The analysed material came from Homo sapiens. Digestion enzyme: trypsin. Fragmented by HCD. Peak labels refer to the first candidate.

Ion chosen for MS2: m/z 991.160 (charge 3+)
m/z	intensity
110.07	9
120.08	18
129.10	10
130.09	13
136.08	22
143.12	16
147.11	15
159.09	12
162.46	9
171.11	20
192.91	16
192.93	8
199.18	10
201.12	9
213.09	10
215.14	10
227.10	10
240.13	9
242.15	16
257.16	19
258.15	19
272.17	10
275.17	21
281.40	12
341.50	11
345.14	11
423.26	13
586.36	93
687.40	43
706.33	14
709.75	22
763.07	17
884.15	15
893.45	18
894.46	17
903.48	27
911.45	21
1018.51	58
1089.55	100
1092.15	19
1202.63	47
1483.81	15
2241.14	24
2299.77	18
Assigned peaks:
mz,ion
129.10,y1-H2O
130.09,y1-NH3
143.12,a2
147.11,y1
171.11,b2
201.12,internal-TV
215.14,internal-TI
227.10,internal-PE
242.15,internal-LQ
257.16,y2-H2O
258.15,y2-NH3
275.17,y2
345.14,internal-TQD
586.36,y5
687.40,y6
893.45,b9-H2O
903.48,y8
911.45,b9
1018.51,y9
1089.55,y10
1202.63,y11
Likeliest peptide: AVQGPEETVTQDC[Carbamidomethyl]LQLIADSETPTIQK (probable)
Modified residues: carbamidomethylation on C13
Calculated mass: 2970.4492 Da
Explained intensity: 64%
Bonds covered: 10 of 26
Protein's organism: Homo sapiens
Residues the ladder does not order: A1-V2, Q3-V9, T10-L16, S20-E21, P23-I25